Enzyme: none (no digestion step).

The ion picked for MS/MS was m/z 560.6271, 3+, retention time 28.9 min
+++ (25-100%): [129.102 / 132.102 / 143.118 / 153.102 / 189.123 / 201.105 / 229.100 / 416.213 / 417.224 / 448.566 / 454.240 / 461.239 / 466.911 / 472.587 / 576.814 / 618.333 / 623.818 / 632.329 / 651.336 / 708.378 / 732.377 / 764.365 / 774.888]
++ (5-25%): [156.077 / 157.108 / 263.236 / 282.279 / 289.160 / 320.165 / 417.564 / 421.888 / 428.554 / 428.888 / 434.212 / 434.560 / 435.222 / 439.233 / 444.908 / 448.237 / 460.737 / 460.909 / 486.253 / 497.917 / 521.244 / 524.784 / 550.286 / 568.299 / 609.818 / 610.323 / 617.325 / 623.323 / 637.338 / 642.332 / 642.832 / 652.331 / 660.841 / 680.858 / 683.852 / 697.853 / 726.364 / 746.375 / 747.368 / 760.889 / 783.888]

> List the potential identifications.
RYNSKDRKSQPMGL, near certain

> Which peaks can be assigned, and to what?
132.102 y1+
189.123 y2+
320.165 y3+
434.212 b3+
454.240 y12+++
460.737 b7++
521.244 b4+
524.784 b8++
568.299 b9++
623.323 b10-H2O++
623.818 b10-NH3++
632.329 b10++
680.858 b11++
746.375 b12++
764.365 b6+
774.888 b13++